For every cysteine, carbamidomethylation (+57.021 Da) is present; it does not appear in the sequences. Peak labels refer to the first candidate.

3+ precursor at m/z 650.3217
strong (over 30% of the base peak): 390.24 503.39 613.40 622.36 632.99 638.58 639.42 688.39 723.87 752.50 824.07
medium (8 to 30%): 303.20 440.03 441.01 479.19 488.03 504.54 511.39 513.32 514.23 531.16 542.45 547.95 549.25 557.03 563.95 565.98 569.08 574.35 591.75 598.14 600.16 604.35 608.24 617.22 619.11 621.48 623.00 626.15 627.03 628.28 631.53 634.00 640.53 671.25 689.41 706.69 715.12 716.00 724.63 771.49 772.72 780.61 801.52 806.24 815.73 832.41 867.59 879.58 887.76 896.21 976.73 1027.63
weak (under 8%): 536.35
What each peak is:
ion	m/z
y(3) +GAR	303.20
y(4) +S	390.24
y(5) +I	503.39
y(6) +A	574.35
y(7) +N	688.39
y(8) +I	801.52
y(13)^2	639.42
y(16)^2 +NDR	832.41
y(17)^2 +A	867.59
y(18)^2 +G	896.21
b(13)^2	631.53
b(15)^2 +NA	723.87
b(16)^2 +I	780.61
b(17)^2 +S	824.07
b(13)-H2O^2	622.36
b(16)-H2O^2	771.49
y(5) 13C	504.54
y(7) 13C	689.41
Plausible peptides:
- SAGANDRNSTSSINAISGAR (high)
Chemical formula: C75H129N29O32
Theoretical neutral mass: 1947.9358 Da
Mass error: +3.8 ppm
Bonds covered: 10 of 19
Taxon: Trypanosoma brucei
Order not shown by the fragments: S1-A2, N5-R7, N8-S12, G18-R20

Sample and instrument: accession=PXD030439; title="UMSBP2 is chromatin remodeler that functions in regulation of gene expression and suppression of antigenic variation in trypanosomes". Biological source: Trypanosoma brucei. Recorded for this sample: material: cell lysate; treatment: affinity pull-down with TbUMSBP2 bait; extract: high-salt eluate, SDS-PAGE gel band, tryptic digest. Proteolytic enzyme: trypsin. How were the spectra acquired? On LTQ Orbitrap, using CID. Fragment tolerance: 0.5 m/z.